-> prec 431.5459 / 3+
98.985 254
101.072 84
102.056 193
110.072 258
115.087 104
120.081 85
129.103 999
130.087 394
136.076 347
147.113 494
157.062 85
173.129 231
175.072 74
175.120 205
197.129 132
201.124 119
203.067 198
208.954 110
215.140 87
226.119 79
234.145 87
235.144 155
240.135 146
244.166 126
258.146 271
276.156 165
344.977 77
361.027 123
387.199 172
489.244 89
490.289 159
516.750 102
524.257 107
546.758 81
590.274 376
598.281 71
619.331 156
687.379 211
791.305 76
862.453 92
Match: LSDDDKETIEK (confidence 99%)
Elemental formula: C53H89N13O24; Calculated monoisotopic mass: 1291.6143 Da; Precursor mass error: +1.2 ppm; Bond coverage: 8 of 10; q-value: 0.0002; Source protein: Endoplasmic reticulum chaperone BIP (HSPA5, A0A671V0X6); Protein positions: 592-602; Taxon: Sparus aurata; Measured neutral mass: 1291.616 Da
Ion assignments: imm E = 102.056, y1-H2O = 129.103, y1-NH3 = 130.087, y1 = 147.113, a2 = 173.129, b2 = 201.124, y2-H2O = 258.146, y2 = 276.156, y8^2+ = 489.244, y4 = 490.289, y9^2+ = 546.758, y10^2+ = 590.274, y5 = 619.331, y7 = 862.453

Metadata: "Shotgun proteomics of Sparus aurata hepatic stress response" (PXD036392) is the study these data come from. The sample material stems from Sparus aurata. Label-free shotgun proteomics of gilthead seabream liver to characterise the hepatic stress response. Three separate trials (overcrowding, repeated net handling with air exposure, and hypoxia) each compared a control group with a challenged group in triplicate tanks, with two fish sampled per tank. Sample conditions: material: liver; trial: net handling; time: 45 days. Peptides were produced with trypsin as the protease. Instrument: Q Exactive.